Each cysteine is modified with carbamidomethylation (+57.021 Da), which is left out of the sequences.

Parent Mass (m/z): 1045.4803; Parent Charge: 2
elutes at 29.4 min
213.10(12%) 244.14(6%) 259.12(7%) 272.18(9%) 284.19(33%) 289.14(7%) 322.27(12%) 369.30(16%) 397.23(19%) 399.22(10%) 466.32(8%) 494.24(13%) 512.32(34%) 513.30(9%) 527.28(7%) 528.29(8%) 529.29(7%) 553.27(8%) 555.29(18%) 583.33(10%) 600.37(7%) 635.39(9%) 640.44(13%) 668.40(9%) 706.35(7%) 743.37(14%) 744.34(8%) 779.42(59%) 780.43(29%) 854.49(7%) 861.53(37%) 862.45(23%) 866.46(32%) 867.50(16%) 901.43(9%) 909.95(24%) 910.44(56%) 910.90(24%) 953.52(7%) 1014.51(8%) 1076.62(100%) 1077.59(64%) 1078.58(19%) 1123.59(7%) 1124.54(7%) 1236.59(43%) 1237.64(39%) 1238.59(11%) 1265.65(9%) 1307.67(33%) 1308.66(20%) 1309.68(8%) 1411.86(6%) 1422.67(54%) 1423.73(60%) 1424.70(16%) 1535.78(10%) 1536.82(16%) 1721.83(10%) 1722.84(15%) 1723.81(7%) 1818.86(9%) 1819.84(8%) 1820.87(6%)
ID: DGVPDAIDACPLSPETYNR
Confidence in the match: very high
Next best: none
PTMs: only the fixed ones
Intensity explained: 62%
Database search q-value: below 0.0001
Residues the ladder does not order: D1-V3, D5-A6, P11-L12, P14-E15, T16-Y17, N18-R19
Annotation:
mz,ion
244.14,a3
272.18,b3
289.14,y2
369.30,b4
466.32,b5-H2O
527.28,a6
553.27,y4
555.29,b6
640.44,a7
668.40,b7
779.42,y6
780.43,y6 isotope
854.49,b9
861.53,y15++
866.46,y7
867.50,y7 isotope
909.95,y16++
1014.51,b10
1076.62,y9
1077.59,y9 isotope
1236.59,y10
1237.64,y10 isotope
1307.67,y11
1308.66,y11 isotope
1422.67,y12
1423.73,y12 isotope
1535.78,y13
1721.83,y15
1818.86,y16
1819.84,y16 isotope

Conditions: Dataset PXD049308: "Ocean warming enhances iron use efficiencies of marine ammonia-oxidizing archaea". Biological source: Nitrosopumilus maritimus SCM1. Enzymatic digestion was performed using trypsin. Mass spectrometer: Orbitrap Fusion. Fragment m/z values are accurate only to about 0.5.